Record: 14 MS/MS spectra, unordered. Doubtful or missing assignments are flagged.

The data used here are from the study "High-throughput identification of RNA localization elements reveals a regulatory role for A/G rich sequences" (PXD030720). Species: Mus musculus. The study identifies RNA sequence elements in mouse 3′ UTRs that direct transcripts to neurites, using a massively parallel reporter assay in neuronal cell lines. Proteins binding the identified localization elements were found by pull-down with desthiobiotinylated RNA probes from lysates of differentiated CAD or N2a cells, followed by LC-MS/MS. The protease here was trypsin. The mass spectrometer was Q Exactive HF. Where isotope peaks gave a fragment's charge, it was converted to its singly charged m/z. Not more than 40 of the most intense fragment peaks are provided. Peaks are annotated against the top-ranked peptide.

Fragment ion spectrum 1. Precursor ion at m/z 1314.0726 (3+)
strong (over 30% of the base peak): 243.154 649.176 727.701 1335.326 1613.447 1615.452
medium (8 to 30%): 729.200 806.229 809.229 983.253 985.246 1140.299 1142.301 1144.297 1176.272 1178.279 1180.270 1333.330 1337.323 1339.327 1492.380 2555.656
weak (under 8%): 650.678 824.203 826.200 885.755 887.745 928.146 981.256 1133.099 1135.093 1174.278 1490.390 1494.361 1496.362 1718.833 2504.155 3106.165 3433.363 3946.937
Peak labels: nothing assigned
Sequence: unidentified

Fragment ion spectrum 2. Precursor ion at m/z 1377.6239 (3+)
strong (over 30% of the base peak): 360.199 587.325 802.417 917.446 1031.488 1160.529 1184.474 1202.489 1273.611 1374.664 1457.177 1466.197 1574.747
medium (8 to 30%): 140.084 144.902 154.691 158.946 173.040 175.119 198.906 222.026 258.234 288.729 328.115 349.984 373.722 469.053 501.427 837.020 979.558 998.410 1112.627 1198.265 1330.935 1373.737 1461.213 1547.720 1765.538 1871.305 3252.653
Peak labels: 175.119 is y1, 360.199 is y3, 587.325 is y6, 802.417 is y9, 917.446 is y10, 1031.488 is y11, 1160.529 is y12, 1273.611 is y13, 1374.664 is y14, 1574.747 is y16, 1202.489 is b10, 328.115 is b3-H2O, 1184.474 is b10-H2O
Sequence: DETYSSIDQYPASALALESNSNAEAETLENDSGAGGLGQR
ID confidence: 90%
Elemental formula: C170H264N48O72
Error: +0.6 ppm
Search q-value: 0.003
Protein match: Ubiquitin carboxyl-terminal hydrolase 10 (Usp10, P52479)
Location: 106-145

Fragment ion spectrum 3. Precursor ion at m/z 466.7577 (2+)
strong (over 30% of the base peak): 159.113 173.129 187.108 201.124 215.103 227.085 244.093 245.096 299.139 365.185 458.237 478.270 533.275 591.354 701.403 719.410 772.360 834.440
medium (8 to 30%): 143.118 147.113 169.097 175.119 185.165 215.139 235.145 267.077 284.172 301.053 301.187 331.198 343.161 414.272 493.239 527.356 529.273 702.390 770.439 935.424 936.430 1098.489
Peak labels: nothing assigned
Sequence: unassigned

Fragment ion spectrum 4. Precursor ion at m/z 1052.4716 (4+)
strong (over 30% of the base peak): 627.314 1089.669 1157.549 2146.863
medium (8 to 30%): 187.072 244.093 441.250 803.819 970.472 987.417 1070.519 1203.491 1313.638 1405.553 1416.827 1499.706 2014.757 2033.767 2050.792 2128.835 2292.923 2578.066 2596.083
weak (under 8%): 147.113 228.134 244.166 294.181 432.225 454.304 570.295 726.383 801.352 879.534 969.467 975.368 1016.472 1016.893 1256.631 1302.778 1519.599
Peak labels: 147.113 is y1, 294.181 is y2, 441.250 is y3, 570.295 is y4, 627.314 is y5, 726.383 is y6, 969.467 is y8, 1070.519 is y9, 1157.549 is y10, 1313.638 is y12, 1499.706 is y14, 801.352 is b7, 987.417 is b9, 1203.491 is b11, 1405.553 is b13, 1519.599 is b14, 803.819 is b15++, 975.368 is b18++, 2050.792 is b19, 2033.767 is b19-NH3, 1016.893 is b19-H2O++, 2146.863 is b20-NH3, 2292.923 is b21-H2O, 2578.066 is b24-NH3, 187.072 is int DA, 228.134 is int VQ, 244.093 is int DQ, 432.225 is int FVQG, 970.472 is y8 13C
Sequence: DYGPRPDADSESDNSDNNTIFVQGLGEGVSTDQVGEFFK
ID confidence: 99%
Elemental formula: C179H264N48O70
Error: -0.0 ppm
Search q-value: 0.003
Protein match: TAF15 RNA polymerase II, TATA box binding protein (TBP)-associated factor (Taf15, Q8BQ46)
Location: 215-253

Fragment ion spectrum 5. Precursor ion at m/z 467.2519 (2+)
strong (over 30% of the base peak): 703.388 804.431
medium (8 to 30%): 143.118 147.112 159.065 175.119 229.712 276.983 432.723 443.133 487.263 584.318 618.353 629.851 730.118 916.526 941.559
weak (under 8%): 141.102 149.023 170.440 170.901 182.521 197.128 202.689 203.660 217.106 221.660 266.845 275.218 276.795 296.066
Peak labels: nothing assigned
Sequence: no confident match

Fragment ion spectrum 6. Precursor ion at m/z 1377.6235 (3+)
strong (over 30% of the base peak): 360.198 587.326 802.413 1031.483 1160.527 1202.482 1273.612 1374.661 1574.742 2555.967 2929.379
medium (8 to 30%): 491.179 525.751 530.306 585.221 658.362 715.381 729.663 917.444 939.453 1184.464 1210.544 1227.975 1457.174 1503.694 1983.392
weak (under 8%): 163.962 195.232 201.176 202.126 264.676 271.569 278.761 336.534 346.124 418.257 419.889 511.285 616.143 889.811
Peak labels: 360.198 is y3, 530.306 is y5, 587.326 is y6, 658.362 is y7, 715.381 is y8, 802.413 is y9, 917.444 is y10, 1031.483 is y11, 1160.527 is y12, 1273.612 is y13, 1374.661 is y14, 1503.694 is y15, 1574.742 is y16, 2929.379 is y30, 346.124 is b3, 1202.482 is b10, 491.179 is b4-H2O, 1184.464 is b10-H2O, 511.285 is int PASALA
Sequence: DETYSSIDQYPASALALESNSNAEAETLENDSGAGGLGQR
ID confidence: 90%
Elemental formula: C170H264N48O72
Error: +0.4 ppm
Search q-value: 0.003
Protein match: Ubiquitin carboxyl-terminal hydrolase 10 (Usp10, P52479)
Location: 106-145

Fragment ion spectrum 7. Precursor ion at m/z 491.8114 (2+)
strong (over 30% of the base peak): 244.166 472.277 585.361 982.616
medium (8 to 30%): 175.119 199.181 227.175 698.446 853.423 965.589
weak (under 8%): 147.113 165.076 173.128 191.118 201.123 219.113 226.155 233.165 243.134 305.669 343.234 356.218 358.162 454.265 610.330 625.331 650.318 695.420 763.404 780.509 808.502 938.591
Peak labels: 147.113 is y1, 244.166 is y2, 343.234 is y3, 226.155 is y2-H2O, 982.616 is p
Sequence: QRLKNVPK
ID confidence: 85%
Elemental formula: C43H79N15O11
Error: -0.1 ppm
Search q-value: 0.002

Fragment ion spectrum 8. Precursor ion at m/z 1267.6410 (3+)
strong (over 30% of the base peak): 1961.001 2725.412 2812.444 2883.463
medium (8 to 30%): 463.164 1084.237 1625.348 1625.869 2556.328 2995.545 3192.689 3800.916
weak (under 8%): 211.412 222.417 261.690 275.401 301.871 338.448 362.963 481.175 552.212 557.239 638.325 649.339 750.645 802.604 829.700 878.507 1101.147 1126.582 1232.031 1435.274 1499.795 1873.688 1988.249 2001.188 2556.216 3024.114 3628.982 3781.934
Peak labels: 638.325 is y6, 649.339 is y12++, 1961.001 is y18, 2725.412 is y26, 2812.444 is y27, 2883.463 is y28, 3192.689 is y31, 1625.348 is y32++, 481.175 is b4, 552.212 is b5, 1625.869 is y15-H2O, 463.164 is b4-H2O, 3800.916 is p
Sequence: [Acetyl]-MYSGAGPVLASPAPTTSPIPGYAFKPPPRPDFGTTGR
ID confidence: 90%
Elemental formula: C174H262N44O50S
Error: -0.5 ppm
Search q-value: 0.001
Protein match: Protein argonaute-2 (Ago2, Q8CJG0)
Location: 1-37

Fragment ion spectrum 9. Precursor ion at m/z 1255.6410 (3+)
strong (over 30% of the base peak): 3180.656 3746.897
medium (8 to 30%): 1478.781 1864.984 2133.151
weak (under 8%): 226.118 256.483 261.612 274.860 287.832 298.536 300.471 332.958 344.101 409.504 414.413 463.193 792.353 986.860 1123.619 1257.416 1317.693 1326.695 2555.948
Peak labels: 1326.695 is y13, 1864.984 is y18, 3180.656 is y30, 226.118 is b2, 792.353 is b7-H2O
Sequence: QPEETPQPQVEEQLPGLPAWALPAPTTRPGMATAR
ID confidence: 60%

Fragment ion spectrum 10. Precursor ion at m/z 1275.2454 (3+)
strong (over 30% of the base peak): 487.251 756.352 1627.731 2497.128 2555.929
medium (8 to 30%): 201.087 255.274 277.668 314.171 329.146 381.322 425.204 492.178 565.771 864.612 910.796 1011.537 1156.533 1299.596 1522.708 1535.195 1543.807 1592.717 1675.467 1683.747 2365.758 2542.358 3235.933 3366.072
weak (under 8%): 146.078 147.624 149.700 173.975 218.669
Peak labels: 487.251 is y4, 756.352 is y7, 2497.128 is y23, 314.171 is b3, 425.204 is b4-H2O, 329.146 is int AEQ
Sequence: EIAEQADEDNIVDAAENNSGEQRPMEIVPGDPENK
ID confidence: 60%

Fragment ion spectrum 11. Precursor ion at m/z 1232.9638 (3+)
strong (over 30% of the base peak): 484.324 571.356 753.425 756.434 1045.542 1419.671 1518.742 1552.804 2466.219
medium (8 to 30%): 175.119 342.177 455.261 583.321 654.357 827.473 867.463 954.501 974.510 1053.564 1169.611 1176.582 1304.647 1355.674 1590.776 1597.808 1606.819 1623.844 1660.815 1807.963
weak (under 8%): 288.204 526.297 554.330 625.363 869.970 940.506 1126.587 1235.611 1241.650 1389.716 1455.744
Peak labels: 175.119 is y1, 288.204 is y2, 484.324 is y4, 571.356 is y5, 756.434 is y7, 827.473 is y8, 974.510 is y9, 1045.542 is y10, 1176.582 is y11, 1304.647 is y13, 1419.671 is y14, 1518.742 is y15, 1660.815 is y17, 342.177 is b4, 455.261 is b5, 583.321 is b6, 654.357 is b7, 753.425 is b8, 867.463 is b9, 954.501 is b10, 1053.564 is b11, 1552.804 is b16, 1623.844 is b17, 1807.963 is b19, 554.330 is y5-NH3, 1169.611 is y12-CH4SO, 1355.674 is y14-CH4SO, 1606.819 is b17-NH3
Sequence: AQAALQAVNSVQSGNLALAASAAAVDAGMAM[Oxidation]AGQSPVLR
ID confidence: 99%
Elemental formula: C154H262N48O53S2
Error: -0.7 ppm
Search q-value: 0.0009
Protein match: Polypyrimidine tract-binding protein 1 (Ptbp1, P17225)
Location: 146-184

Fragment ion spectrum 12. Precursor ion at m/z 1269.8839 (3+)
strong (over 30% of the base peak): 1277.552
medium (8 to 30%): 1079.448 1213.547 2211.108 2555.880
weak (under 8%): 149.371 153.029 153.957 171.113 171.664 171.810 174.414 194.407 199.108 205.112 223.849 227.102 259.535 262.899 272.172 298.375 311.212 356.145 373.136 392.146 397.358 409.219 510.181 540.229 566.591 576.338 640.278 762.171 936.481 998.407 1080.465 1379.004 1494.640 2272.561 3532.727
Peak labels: 272.172 is y2, 1079.448 is y9, 540.229 is y9++, 1277.552 is y11, 373.136 is b3, 1213.547 is y11-CH4SO, 171.113 is int PT-CO, 199.108 is int PT, 227.102 is int PE, 356.145 is int PEE
Sequence: EDQPEEFTATSGYTQSTIEISSEPTPMDEM[Oxidation]STPR
ID confidence: 30%
Close rivals: EDQPEEFTATSGYTQSTIEISSEPTPM[Oxidation]DEMSTPR (confidence 30%)
Localization is not certain.

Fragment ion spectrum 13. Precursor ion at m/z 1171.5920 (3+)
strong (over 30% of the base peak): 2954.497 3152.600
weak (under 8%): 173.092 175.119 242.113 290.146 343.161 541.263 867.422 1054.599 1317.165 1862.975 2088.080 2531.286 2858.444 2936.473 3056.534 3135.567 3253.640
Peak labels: 175.119 is y1, 290.146 is y2, 1054.599 is y9, 1862.975 is y17, 2088.080 is y19, 2531.286 is y24, 2954.497 is y28, 3152.600 is y30, 3253.640 is y31, 173.092 is b2, 2936.473 is y28-H2O, 3135.567 is y30-NH3, 242.113 is b3-H2O, 343.161 is b4-H2O, 541.263 is b6-H2O
Sequence: TASTPTPPQTGGSLEPQPNGESPQVAVIIRPDDR
ID confidence: 90%
Elemental formula: C149H242N44O54
Error: -0.0 ppm
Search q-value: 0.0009
Protein match: Eukaryotic translation initiation factor 4 gamma 1 (Eif4g1, Q6NZJ6)
Location: 209-242

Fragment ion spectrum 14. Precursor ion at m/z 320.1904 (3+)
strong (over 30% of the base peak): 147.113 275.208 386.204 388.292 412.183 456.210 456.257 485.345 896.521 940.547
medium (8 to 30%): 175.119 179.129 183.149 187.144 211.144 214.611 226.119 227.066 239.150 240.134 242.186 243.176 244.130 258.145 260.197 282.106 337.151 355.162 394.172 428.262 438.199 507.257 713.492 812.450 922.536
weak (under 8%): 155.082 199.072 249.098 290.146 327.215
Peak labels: 147.113 is y1, 275.208 is y2, 388.292 is y3, 485.345 is y4, 243.176 is y4++, 812.450 is b7, 227.066 is b2-H2O, 355.162 is b3-H2O, 456.210 is b4-H2O
Sequence: EDKTPLKK
ID confidence: 98%
Elemental formula: C42H75N11O14
Error: -0.1 ppm
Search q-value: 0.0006
Protein match: Microtubule-associated protein 1B (Map1b, P14873)
Location: 662-669